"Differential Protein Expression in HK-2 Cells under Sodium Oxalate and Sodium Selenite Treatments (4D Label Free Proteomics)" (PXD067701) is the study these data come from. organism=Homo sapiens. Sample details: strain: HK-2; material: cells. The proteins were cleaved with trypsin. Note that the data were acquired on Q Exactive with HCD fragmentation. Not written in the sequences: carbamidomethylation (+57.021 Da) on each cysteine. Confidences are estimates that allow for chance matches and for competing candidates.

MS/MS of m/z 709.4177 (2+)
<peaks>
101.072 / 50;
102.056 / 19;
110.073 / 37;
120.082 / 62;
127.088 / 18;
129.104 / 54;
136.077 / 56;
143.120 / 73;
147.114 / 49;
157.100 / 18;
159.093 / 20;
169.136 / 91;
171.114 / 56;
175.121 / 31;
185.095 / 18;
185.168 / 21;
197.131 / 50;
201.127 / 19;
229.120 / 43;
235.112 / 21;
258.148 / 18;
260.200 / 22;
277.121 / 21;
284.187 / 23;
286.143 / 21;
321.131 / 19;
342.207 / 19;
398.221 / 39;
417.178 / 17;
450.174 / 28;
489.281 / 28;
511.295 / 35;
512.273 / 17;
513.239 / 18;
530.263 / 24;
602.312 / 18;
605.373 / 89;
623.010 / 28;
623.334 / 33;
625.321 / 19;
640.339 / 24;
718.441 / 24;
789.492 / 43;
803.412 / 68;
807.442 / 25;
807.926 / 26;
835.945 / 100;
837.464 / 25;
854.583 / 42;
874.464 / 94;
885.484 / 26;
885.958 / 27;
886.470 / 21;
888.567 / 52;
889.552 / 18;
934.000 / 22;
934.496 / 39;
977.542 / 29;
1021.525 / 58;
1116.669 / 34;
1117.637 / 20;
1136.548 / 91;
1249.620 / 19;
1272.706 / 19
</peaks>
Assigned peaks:
101.072 imm Q
129.104 y_1-H2O
136.077 imm Y
147.114 y_1
417.178 b_4
513.239 b_5-NH3
530.263 b_5
605.373 y_5
789.492 y_7
888.567 y_8
Assignment: SSQNLVAIPVYVK - high
Molecular formula: C65H108N16O19
Calculated monoisotopic mass: 1416.7977 Da
Precursor error: +16.3 ppm
Matched intensity: 20%
Backbone bonds with an ion: 5 of 12
Species: Homo sapiens
Neutral mass: 1416.821 Da
Specificity: one end was not made by the enzyme